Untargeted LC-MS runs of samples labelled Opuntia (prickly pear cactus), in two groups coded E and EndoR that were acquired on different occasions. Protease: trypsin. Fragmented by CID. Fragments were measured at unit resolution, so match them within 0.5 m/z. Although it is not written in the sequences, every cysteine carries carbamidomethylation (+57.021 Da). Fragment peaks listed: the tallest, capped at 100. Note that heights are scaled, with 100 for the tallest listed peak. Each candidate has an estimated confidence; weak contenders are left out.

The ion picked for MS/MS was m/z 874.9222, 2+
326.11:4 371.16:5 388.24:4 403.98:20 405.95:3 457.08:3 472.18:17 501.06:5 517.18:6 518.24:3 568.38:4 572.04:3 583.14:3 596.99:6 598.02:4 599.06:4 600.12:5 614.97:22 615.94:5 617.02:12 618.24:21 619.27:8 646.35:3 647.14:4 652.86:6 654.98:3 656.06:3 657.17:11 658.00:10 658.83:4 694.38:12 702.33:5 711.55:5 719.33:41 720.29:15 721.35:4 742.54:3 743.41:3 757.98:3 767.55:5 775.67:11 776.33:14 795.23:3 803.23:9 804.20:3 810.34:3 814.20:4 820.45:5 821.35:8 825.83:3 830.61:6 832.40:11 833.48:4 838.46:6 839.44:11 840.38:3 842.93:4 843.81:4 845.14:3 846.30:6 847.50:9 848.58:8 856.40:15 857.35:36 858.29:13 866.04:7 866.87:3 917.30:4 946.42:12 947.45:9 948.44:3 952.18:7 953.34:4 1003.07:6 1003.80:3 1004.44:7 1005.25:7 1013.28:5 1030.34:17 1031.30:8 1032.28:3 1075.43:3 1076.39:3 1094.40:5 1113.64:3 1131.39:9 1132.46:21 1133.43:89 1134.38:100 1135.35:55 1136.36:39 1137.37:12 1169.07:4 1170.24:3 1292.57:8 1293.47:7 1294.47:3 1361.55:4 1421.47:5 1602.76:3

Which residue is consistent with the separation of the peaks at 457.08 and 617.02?
Gap 159.94: cysteine (C) with carbamidomethylation, residue mass 160.03.

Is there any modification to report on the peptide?
None to report.

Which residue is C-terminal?
It is lysine (K).

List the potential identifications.
1. VVEECGENITTEQLK 99%

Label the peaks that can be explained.
371.16 = y3-NH3; 388.24 = y3; 457.08 = b4; 517.18 = y4; 518.24 = y4 isotope; 617.02 = b5; 618.24 = y5; 619.27 = y5 isotope; 657.17 = b6-NH3; 719.33 = y6; 720.29 = y6 isotope; 776.33 = y13^2+; 803.23 = b7; 804.20 = b7 isotope; 832.40 = y7; 833.48 = y7 isotope; 917.30 = b8; 946.42 = y8; 947.45 = y8 isotope; 1013.28 = b9-NH3; 1030.34 = b9; 1031.30 = b9 isotope; 1075.43 = y9; 1131.39 = b10; 1132.46 = y10; 1292.57 = y11; 1293.47 = y11 isotope; 1361.55 = b12; 1421.47 = y12; 1602.76 = b14

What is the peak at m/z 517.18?
m/z 517.18 = y4; the last 4 residues (EQLK), charge 1+.